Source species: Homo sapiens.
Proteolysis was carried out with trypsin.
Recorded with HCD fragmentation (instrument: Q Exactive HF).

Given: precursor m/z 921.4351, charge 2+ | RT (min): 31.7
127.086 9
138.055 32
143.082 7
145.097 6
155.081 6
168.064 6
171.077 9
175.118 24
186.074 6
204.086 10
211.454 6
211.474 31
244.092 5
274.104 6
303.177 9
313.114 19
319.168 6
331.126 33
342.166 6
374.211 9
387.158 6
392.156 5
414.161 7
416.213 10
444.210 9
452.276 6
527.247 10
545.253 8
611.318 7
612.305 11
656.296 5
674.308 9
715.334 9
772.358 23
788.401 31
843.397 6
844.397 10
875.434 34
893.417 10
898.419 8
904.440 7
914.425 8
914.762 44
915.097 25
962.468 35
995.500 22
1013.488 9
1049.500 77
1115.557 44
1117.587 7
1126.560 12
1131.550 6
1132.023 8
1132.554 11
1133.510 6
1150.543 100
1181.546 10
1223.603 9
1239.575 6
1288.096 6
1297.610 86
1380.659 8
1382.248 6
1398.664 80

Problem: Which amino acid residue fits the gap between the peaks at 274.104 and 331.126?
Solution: Taking the difference yields 57.022, in agreement with glycine (G), residue mass 57.021.

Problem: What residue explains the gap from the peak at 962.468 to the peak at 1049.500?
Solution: Gap: 87.032 | Match: serine (S) | Residue mass: 87.032

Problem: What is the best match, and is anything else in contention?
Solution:
  SDAGLTFTSSSGQQTAQR [0.99]

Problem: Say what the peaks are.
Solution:
y1+	175.118
y2+	303.177
y3+	374.211
y7+	788.401
y8+	875.434
y9+	962.468
y10+	1049.500
y11+	1150.543
y12+	1297.610
y13+	1398.664
b3+	274.104
b4+	331.126
b5+	444.210
b6+	545.253
y11-NH3+	1133.510
y13-H2O+	1380.659
b4-H2O+	313.114
b6-H2O+	527.247
b7-H2O+	674.308
a5+	416.213
int(DAG)	244.092